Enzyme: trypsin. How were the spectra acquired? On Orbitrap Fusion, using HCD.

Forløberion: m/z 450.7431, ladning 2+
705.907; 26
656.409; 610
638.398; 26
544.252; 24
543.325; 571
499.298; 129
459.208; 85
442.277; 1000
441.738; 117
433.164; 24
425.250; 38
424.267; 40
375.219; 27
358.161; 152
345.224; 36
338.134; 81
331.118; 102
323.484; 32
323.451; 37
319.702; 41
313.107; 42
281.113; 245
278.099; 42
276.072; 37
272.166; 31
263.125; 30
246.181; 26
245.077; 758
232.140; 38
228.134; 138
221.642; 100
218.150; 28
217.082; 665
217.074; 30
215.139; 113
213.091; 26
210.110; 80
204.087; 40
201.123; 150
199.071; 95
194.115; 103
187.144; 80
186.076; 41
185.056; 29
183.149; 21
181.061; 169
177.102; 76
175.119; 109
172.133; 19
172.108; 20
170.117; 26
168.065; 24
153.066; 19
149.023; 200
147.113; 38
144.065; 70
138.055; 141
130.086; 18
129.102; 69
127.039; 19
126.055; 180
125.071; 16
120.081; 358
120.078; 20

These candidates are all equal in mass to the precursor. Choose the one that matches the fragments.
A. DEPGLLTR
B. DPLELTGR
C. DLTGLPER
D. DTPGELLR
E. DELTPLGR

Chosen: E (DELTPLGR).

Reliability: 99%
Labelled peaks: 175.119: y1+; 232.140: y2+; 345.224: y3+; 442.277: y4+; 221.642: y4++; 543.325: y5+; 272.166: y5++; 656.409: y6+; 245.077: b2+; 358.161: b3+; 459.208: b4+; 424.267: y4-H2O+; 425.250: y4-NH3+; 638.398: y6-H2O+; 319.702: y6-H2O++; 217.082: a2+; 441.738: precursor-H2O++; 187.144: int(LT-CO); 215.139: int(LT)